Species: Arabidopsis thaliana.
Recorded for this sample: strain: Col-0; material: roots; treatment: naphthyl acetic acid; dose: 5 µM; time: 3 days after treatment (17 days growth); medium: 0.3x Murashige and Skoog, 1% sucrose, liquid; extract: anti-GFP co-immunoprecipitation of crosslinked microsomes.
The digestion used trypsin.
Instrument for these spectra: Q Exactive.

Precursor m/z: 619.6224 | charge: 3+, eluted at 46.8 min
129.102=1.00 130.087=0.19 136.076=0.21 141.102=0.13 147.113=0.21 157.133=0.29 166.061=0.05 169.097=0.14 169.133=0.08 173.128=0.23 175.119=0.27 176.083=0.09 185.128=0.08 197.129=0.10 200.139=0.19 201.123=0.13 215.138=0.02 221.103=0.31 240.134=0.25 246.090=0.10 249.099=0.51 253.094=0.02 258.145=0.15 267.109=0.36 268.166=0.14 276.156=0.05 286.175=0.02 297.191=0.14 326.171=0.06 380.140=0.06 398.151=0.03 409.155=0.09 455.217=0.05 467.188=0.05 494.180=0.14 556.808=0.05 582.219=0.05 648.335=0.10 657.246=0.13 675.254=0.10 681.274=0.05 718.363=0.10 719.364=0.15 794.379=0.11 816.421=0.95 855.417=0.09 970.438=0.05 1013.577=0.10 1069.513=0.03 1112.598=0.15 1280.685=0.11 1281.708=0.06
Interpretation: EHMNYIVDHAEEIEK
Estimated probability: 0.99
Modifications: none
Chemical formula: C80H121N21O28S
Calculated monoisotopic mass: 1855.8411 Da
Mass error: +2.3 ppm
Intensity explained: 43%
Cleavages seen: 9 of 14
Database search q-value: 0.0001
Source protein: Vesicle-associated membrane protein 724 (VAMP724, O23429)
Location: 117-131
Taxon: Arabidopsis thaliana
Matched peaks:
| m/z | ion |
|---|---|
| 147.113 | y(1) +K |
| 276.156 | y(2) +E |
| 718.363 | y(6) |
| 855.417 | y(7) +H |
| 970.438 | y(8) +D |
| 1069.513 | y(9) +V |
| 267.109 | b(2) +EH |
| 398.151 | b(3) +M |
| 675.254 | b(5) +NY |
| 129.102 | y(1)-H2O |
| 130.087 | y(1)-NH3 |
| 258.145 | y(2)-H2O |
| 249.099 | b(2)-H2O |
| 380.140 | b(3)-H2O |
| 494.180 | b(4)-H2O |
| 657.246 | b(5)-H2O |
| 409.155 | internal MNY |
| 467.188 | internal HAEE |
| 136.076 | imm(Y) |